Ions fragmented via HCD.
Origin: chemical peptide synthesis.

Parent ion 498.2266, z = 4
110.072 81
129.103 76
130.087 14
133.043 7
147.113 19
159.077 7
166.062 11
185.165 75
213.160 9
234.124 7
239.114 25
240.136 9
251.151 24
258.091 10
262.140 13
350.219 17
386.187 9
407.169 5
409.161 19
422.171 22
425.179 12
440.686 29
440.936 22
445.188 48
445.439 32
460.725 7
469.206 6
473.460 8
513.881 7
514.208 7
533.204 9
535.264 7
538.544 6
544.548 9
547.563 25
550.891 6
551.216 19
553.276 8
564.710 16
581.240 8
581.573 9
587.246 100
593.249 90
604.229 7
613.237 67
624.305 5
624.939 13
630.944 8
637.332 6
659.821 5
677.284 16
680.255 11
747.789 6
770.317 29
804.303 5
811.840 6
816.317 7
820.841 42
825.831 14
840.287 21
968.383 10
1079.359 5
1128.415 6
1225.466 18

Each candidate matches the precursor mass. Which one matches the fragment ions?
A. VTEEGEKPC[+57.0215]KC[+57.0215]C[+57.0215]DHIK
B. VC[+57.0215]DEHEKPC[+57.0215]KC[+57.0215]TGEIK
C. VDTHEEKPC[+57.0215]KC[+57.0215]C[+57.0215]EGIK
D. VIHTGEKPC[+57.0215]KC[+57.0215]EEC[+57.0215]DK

Result: D, VIHTGEKPC[+57.0215]KC[+57.0215]EEC[+57.0215]DK. Matched fragment ions of the b and y series: 2 for A, 2 for B, 2 for C and 22 for D.

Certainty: 99%
Ions assigned:
* 147.113 = y1
* 262.140 = y2
* 422.171 = y3
* 551.216 = y4
* 680.255 = y5
* 840.287 = y6
* 968.383 = y7
* 1128.415 = y8
* 564.710 = y8++
* 1225.466 = y9
* 613.237 = y9++
* 409.161 = y9+++
* 677.284 = y10++
* 770.317 = y12++
* 513.881 = y12+++
* 820.841 = y13++
* 547.563 = y13+++
* 593.249 = y14+++
* 445.188 = y14++++
* 630.944 = y15+++
* 473.460 = y15++++
* 213.160 = b2
* 350.219 = b3
* 637.332 = b6
* 129.103 = y1-H2O
* 130.087 = y1-NH3
* 533.204 = y4-H2O
* 604.229 = y9-H2O++
* 811.840 = y13-H2O++
* 185.165 = a2
* 159.077 = internal-TG
* 239.114 = internal-HT
* 251.151 = internal-IH
* 258.091 = internal-PC[+57.0215]
* 386.187 = internal-KPC[+57.0215]
* 425.179 = internal-HTGE
* 804.303 = internal-PC[+57.0215]KC[+57.0215]EE
* 110.072 = imm(H)
* 133.043 = imm(C(cam))
* 445.439 = y14++++ iso1